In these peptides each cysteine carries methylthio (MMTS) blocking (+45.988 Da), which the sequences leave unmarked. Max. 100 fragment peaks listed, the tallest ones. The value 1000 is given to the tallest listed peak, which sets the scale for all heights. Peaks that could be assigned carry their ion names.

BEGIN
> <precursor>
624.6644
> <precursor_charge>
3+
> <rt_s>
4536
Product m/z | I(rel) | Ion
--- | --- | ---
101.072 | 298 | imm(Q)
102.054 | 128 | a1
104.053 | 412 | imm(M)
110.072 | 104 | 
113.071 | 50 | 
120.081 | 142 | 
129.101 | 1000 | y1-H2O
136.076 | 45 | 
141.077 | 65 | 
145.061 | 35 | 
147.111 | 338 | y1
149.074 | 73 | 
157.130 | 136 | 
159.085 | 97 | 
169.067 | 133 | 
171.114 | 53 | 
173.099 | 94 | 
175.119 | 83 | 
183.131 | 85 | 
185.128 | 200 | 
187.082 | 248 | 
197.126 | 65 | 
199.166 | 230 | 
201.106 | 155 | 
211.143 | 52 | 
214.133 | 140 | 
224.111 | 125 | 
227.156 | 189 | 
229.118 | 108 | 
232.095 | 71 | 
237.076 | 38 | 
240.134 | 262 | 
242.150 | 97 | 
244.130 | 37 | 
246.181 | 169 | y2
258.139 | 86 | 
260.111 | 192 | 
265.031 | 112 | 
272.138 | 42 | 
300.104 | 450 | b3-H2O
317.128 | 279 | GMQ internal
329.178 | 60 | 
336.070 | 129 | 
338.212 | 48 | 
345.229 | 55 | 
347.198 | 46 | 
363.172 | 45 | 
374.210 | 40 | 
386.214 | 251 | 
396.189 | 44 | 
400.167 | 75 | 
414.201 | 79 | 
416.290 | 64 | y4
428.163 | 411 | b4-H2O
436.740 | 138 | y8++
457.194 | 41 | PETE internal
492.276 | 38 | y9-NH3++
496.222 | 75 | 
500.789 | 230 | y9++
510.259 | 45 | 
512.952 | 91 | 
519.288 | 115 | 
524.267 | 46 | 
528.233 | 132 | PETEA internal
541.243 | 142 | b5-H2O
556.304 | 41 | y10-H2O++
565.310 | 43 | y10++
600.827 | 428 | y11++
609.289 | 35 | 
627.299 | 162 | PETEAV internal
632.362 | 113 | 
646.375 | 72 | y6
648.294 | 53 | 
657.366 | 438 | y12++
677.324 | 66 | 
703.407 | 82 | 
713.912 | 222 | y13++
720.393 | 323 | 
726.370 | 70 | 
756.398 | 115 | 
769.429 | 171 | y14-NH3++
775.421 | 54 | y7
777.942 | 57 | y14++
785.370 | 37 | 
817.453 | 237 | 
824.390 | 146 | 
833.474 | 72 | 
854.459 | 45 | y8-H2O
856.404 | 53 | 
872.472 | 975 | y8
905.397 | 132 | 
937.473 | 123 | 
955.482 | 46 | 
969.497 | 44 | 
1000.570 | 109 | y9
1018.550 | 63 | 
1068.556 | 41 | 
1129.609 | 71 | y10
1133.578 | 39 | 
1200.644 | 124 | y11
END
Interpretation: EGMQLIAEKPETEAVVK (near certain)
Elemental formula: C81H138N20O28S; Monoisotopic mass: 1870.9710 Da; Share of listed intensity explained: 52%; Cleavages seen: 12 of 16; Protein match: Spectrin beta chain (SPTBN1, A0A1D5PJY1); Order not fixed by the main ion series: E1-M3, T12-E13, A14-V15

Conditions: Organism: Gallus gallus. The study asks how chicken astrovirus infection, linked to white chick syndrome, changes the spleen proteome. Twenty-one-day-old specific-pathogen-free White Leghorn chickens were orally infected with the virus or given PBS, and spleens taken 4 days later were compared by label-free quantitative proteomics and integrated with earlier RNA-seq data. The sample: strain: specific-pathogen-free White Leghorn; material: spleen; time: 4 days post-infection. Cleavage enzyme: trypsin. The instrument was Q Exactive.